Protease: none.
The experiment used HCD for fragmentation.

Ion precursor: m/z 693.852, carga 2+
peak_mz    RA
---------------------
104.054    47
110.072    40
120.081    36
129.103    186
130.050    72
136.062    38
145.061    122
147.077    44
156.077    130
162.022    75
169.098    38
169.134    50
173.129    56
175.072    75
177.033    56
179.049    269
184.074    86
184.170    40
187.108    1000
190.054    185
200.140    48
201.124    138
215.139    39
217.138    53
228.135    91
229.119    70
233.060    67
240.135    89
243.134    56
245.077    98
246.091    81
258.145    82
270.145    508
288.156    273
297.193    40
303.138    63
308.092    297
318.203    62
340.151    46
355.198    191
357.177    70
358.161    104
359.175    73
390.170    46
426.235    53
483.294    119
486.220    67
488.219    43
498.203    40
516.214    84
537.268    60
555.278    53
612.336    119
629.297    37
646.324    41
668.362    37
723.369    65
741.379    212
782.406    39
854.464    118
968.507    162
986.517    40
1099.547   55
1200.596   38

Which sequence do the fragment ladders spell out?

The neutral mass calculated from the precursor m/z 693.852 and charge 2+ is 1385.689 Da.

The y series goes from the C-terminus, and its starting value is water plus a proton (19.018):
y2 187.108: +168.090 = possibly A + P (order not shown)
y3 258.145: +71.037 = A
y4 355.198: +97.053 = P
y5 483.294: +128.096 = K
y6 612.336: +129.042 = E
y7 741.379: +129.043 = E
y8 854.464: +113.085 = L/I
y9 968.507: +114.043 = N
y10 1099.547: +131.040 = M
Gap between the last y ion and the whole peptide (MH+): 287.15 = possibly M + R (order not shown)

Start at 1.007 (a proton) and follow the b series from the N-terminus:
b2 175.072: +174.065 = possibly A + C, or S + S (order not shown)
b3 288.156: +113.084 = L/I
b? 646.324: +358.168 = a gap, left open
b? 1200.596: +554.272 = a gap, left open
MH+ less water exceeds the last b ion by 168.09, corresponding to possibly A + P (order not shown)

Result: <174.065>LMNLEEKPA<168.090>, incomplete where a mass is shown. L stands for leucine or isoleucine, which have the same mass.

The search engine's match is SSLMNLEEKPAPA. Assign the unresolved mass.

Gap 174.065 -> SS (174.064)
Gap 168.090 -> PA (168.090)
Whole peptide: calculated 1385.686 Da, measured 1385.689.

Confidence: secure
Fragment matches:
mz,ion
187.108,y2+
258.145,y3+
355.198,y4+
483.294,y5+
612.336,y6+
741.379,y7+
854.464,y8+
968.507,y9+
1099.547,y10+
175.072,b2+
288.156,b3+
646.324,b6+
1200.596,b11+
169.098,y2-H2O+
240.135,y3-H2O+
723.369,y7-H2O+
270.145,b3-H2O+
516.214,b5-NH3+
629.297,b6-NH3+
147.077,a2+
173.129,internal SL-CO
200.140,internal NL-CO
201.124,internal SL
215.139,internal LE-CO
228.135,internal NL
243.134,internal LE
246.091,internal MN
297.193,internal KPA
357.177,internal NLE
359.175,internal LMN
426.235,internal EKPA
486.220,internal NLEE
488.219,internal MNLE
104.054,M immonium